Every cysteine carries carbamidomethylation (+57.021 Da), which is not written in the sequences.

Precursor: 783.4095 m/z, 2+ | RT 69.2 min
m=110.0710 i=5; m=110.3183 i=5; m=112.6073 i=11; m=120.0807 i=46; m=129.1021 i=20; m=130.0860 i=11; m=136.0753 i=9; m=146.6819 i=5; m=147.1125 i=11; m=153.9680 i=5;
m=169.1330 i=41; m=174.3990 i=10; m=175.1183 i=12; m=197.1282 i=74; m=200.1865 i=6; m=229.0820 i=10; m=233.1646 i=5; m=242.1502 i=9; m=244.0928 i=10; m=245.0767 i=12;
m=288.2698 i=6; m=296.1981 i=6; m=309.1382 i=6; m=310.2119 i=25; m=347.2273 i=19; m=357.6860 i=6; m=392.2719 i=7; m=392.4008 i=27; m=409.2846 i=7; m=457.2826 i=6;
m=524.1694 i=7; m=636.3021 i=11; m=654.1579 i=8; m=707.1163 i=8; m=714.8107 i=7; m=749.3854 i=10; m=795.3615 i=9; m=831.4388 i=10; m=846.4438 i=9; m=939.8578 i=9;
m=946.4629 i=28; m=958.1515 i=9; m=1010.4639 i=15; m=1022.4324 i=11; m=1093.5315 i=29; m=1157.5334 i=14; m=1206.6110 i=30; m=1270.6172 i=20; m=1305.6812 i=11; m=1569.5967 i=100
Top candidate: VPVLFNM[Oxidation]ICESLK, high
PTMs: oxidation on M7 | Molecular formula: C70H116N16O20S2 | Mass error: +3.3 ppm | Explained intensity: 56% | Backbone bonds with an ion: 8 of 12 | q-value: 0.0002 | Stretches of unproven order: V1-P2, N6-M7, C9-E10, S11-L12
Annotated peaks: 197.1282 b2, 120.0807 imm(F), 169.1330 a2, 1206.6110 y10-CH4SO, 1093.5315 y9-CH4SO, 946.4629 y8-CH4SO, 310.2119 int(PVL), 1270.6172 y10, 129.1021 y1-H2O, 347.2273 y3, 1010.4639 y8, 1157.5334 y9, 130.0860 y1-NH3, 1305.6812 y11-CH4SO, 636.3021 y5, 147.1125 y1, 749.3854 y6, 409.2846 b4, 457.2826 int(PVLF), 296.1981 b3

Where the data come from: Sample source (organism): Schistosoma mansoni. The enzyme used for digestion was trypsin. Instrument = Q Exactive HF.